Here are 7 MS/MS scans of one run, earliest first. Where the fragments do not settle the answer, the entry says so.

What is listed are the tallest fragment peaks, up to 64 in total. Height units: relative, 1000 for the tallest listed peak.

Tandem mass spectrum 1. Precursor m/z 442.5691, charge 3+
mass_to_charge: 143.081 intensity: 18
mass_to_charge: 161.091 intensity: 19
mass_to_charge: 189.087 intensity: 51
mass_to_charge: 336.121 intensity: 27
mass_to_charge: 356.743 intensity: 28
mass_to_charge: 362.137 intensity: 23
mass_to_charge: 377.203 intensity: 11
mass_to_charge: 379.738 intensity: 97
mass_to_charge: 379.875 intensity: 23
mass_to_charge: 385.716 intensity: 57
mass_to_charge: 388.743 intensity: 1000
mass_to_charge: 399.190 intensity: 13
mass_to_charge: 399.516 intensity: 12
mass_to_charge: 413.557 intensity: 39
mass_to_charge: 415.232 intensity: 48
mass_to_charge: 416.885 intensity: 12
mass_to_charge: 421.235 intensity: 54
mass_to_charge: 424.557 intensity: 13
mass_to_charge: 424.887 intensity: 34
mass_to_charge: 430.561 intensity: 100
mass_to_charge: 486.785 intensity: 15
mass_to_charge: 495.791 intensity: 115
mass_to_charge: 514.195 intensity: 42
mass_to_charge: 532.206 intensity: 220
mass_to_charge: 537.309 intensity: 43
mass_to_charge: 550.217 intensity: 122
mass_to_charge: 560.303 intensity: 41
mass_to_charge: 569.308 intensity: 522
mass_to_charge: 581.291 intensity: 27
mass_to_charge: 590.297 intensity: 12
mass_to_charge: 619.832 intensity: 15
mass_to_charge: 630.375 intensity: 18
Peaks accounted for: no assignments
Plausible peptides: not identified
Measured neutral mass: 1324.685 Da

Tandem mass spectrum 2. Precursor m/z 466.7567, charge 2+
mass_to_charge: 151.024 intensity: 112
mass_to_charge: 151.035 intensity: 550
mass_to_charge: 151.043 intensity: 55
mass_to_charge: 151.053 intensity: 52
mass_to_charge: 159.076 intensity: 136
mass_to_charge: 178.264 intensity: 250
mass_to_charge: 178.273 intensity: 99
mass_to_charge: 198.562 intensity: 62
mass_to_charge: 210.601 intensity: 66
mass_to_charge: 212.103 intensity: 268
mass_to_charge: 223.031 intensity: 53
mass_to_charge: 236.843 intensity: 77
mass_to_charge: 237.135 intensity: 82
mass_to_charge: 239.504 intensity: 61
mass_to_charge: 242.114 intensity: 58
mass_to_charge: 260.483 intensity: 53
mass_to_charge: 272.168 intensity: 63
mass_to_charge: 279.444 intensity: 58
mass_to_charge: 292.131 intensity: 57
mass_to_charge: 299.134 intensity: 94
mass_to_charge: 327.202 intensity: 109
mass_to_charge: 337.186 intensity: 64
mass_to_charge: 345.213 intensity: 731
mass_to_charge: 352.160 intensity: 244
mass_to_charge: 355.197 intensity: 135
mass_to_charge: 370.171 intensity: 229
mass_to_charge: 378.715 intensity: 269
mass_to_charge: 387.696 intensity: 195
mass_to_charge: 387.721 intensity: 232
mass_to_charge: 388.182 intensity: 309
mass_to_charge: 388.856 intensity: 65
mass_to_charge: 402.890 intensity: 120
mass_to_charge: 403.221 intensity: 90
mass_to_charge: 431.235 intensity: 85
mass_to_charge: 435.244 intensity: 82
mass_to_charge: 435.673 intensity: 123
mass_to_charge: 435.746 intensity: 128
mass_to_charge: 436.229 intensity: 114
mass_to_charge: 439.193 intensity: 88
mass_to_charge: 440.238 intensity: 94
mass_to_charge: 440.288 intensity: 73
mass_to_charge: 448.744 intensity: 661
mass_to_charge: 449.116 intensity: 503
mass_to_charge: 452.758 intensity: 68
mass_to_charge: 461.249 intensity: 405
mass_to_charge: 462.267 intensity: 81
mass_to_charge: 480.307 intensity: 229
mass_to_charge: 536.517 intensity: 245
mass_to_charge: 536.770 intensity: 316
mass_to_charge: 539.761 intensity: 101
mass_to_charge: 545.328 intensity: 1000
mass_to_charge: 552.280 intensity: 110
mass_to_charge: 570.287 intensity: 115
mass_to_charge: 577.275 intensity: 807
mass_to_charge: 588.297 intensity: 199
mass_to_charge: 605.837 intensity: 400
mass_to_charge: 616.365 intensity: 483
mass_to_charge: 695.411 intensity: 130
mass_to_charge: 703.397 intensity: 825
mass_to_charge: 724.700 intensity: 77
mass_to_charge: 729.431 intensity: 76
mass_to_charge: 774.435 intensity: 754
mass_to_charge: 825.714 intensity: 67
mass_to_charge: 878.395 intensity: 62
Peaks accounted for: 345.213 y3 +PTK, 545.328 y5 +SL, 616.365 y6 +A, 703.397 y7 +S, 774.435 y8 +A, 387.721 y8^2, 431.235 y9^2 +S, 159.076 b2 +AS, 388.182 b5 +ASA, 588.297 b7 +SL, 327.202 y3-18, 440.288 y4-18, 378.715 y8-18^2, 212.103 b3-18, 299.134 b4-18, 370.171 b5-18, 570.287 b7-18
Plausible peptides:
1) ASASASLPTK (confidence 0.98)
Precursor error: +1.5 ppm
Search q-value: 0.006
Measured neutral mass: 931.499 Da

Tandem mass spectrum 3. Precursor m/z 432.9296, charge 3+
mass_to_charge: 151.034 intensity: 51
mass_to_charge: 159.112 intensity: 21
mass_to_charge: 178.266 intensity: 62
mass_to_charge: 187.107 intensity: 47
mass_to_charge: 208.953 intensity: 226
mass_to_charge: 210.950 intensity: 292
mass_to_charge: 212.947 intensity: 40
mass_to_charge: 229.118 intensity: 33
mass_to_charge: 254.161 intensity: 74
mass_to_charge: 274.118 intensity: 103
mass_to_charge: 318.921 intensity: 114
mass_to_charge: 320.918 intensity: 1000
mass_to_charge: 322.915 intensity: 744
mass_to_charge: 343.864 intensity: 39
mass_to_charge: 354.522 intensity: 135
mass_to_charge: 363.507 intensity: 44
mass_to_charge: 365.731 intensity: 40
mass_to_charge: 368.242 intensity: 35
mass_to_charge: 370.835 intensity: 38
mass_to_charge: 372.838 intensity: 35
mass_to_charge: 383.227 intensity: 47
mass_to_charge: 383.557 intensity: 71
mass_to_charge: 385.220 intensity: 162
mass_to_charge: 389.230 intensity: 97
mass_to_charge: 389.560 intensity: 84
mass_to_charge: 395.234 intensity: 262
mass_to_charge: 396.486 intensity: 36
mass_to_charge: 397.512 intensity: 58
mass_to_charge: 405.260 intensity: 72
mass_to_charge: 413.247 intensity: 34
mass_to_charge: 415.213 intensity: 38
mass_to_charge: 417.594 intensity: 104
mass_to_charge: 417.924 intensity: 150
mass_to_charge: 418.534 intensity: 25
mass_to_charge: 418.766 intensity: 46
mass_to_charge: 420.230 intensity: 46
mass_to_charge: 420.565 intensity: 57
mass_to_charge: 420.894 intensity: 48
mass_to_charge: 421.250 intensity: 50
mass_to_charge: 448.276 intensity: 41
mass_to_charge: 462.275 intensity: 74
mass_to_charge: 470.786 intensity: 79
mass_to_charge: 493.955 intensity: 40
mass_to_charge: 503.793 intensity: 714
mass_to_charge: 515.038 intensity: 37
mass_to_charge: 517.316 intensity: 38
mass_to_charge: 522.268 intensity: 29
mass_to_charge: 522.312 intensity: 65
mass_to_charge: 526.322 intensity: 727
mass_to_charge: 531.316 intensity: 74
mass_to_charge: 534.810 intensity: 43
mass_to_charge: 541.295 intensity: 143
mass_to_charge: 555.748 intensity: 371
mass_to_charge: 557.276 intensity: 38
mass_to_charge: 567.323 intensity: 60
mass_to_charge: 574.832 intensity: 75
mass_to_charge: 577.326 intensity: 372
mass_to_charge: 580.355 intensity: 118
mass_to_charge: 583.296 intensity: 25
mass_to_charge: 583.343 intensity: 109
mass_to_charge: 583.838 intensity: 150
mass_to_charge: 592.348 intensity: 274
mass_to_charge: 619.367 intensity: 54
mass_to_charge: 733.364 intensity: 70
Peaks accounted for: 365.731 y6^2, 522.312 y9^2 +ALE, 254.161 b2 +RP, 567.323 b5 +ALE, 462.275 b8^2 +RSL, 526.322 b9^2 +K, 583.343 b10^2 +N, 229.118 y2-17, 517.316 b9-18^2, 574.832 b10-17^2
Plausible peptides:
1) RPALERSLKNL (confidence 0.99)
Precursor error: -0.3 ppm
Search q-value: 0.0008
Measured neutral mass: 1295.767 Da

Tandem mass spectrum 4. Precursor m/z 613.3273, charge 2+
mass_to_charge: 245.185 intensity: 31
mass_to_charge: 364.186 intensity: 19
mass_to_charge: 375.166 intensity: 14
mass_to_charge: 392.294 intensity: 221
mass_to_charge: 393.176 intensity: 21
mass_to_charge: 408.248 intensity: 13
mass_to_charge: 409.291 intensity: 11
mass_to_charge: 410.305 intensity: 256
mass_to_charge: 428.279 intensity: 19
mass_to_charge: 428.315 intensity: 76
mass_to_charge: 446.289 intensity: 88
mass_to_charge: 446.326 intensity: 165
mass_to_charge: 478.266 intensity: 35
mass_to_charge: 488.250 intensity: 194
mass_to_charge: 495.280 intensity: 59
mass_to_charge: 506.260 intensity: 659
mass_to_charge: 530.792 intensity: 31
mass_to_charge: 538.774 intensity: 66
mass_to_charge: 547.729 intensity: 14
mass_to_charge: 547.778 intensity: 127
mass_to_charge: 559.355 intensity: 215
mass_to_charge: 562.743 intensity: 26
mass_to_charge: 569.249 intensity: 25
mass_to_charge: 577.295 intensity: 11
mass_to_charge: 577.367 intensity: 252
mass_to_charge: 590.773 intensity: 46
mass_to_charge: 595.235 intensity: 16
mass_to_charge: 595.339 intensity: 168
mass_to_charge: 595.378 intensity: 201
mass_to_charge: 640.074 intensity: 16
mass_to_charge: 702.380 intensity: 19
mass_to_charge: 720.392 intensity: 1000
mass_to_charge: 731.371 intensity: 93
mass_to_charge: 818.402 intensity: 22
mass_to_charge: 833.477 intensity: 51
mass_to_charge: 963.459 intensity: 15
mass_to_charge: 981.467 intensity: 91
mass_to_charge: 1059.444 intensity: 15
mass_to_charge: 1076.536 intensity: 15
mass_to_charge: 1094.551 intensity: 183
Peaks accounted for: 245.185 y2 +LI, 408.248 y3 +Y, 495.280 y4 +S, 720.392 y6 +PQ, 833.477 y7 +L, 393.176 b4, 506.260 b5 +L, 731.371 b7 +PQ, 818.402 b8 +S, 981.467 b9 +Y, 1094.551 b10 +L, 702.380 y6-18, 375.166 b4-18, 488.250 b5-18, 963.459 b9-18, 1076.536 b10-18, 478.266 a5, 364.186 internal SYL
Plausible peptides:
1) AGTYLPQSYLI (confidence 0.98)
Precursor error: +0.8 ppm
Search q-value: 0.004
Measured neutral mass: 1224.640 Da

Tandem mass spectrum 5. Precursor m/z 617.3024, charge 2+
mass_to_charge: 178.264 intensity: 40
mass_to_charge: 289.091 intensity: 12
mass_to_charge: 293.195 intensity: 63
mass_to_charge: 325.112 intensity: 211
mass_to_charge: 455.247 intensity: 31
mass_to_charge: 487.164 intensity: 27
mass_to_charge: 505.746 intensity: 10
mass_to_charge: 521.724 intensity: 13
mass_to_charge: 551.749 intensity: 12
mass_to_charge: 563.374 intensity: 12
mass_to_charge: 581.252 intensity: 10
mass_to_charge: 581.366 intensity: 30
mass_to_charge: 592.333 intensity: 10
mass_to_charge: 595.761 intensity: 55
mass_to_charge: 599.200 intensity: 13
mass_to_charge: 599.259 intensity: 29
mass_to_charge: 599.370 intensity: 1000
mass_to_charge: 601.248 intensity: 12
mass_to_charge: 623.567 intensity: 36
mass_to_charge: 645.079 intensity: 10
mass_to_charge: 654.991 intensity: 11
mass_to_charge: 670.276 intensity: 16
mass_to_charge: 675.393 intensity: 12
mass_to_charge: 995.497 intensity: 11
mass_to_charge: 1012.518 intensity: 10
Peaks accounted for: no assignments
Plausible peptides: no peptide assigned
Measured neutral mass: 1232.590 Da

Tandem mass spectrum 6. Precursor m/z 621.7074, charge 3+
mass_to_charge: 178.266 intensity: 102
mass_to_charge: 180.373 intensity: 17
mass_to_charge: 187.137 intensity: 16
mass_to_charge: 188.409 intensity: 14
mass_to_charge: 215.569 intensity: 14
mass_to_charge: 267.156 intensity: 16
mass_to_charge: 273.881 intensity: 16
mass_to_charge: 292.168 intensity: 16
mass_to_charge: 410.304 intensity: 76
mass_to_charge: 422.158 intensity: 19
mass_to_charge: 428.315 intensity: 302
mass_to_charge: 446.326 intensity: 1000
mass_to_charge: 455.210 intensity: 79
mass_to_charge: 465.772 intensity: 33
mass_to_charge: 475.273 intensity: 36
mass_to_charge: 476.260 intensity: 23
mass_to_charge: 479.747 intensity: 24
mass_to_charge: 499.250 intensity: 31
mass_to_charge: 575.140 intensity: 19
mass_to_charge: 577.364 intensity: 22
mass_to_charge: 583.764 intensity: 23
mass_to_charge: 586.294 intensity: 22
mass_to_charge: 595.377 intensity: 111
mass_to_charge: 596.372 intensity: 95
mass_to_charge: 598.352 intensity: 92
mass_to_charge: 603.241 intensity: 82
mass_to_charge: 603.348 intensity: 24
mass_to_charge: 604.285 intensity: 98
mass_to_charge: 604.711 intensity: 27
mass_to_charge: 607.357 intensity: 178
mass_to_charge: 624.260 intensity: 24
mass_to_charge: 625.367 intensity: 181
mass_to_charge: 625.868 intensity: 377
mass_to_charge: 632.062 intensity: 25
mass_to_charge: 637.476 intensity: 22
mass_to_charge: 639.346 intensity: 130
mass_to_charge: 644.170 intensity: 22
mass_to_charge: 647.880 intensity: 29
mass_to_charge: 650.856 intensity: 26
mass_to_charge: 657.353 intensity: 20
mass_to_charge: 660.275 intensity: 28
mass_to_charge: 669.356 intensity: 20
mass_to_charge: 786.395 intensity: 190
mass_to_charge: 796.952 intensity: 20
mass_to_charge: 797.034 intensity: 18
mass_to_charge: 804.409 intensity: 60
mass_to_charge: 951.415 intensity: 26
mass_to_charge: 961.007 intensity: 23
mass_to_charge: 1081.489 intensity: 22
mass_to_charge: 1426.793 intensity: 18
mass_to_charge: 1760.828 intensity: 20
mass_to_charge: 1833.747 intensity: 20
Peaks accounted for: no assignments
Plausible peptides: unidentified
Measured neutral mass: 1862.100 Da

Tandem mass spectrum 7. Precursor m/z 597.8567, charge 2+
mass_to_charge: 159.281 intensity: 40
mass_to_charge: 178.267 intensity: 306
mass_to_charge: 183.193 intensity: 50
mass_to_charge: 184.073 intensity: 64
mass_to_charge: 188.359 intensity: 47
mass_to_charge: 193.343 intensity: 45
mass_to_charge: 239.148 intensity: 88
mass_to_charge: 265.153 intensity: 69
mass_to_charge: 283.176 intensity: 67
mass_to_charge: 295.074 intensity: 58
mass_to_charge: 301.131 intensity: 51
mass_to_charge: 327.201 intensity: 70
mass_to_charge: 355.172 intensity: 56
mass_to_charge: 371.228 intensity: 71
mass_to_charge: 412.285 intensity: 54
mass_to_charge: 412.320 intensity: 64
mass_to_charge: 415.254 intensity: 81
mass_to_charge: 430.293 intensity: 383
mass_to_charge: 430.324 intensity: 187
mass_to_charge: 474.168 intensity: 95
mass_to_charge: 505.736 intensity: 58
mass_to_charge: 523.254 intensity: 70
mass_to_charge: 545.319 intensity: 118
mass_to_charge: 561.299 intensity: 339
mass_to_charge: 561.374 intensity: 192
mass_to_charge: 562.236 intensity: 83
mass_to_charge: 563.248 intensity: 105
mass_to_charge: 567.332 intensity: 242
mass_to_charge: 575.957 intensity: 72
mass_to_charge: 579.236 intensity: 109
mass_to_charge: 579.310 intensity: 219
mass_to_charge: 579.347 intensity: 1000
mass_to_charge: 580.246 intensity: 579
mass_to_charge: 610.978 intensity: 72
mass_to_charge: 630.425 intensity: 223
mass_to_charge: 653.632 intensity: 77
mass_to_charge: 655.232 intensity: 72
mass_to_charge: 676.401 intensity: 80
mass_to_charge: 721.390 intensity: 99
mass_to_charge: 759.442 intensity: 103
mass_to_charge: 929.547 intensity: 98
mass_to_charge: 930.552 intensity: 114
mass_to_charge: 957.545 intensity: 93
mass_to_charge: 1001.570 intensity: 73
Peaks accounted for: no assignments
Plausible peptides: none found
Measured neutral mass: 1193.699 Da

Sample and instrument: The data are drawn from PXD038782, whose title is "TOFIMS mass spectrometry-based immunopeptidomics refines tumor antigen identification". Species of origin: Homo sapiens. Sample details: extract: HLA ligand immunoaffinity purification; method: Orbitrap Fusion Lumos DDA. No enzymatic digestion preceded the measurement of these peptides. The data were collected using CID fragmentation.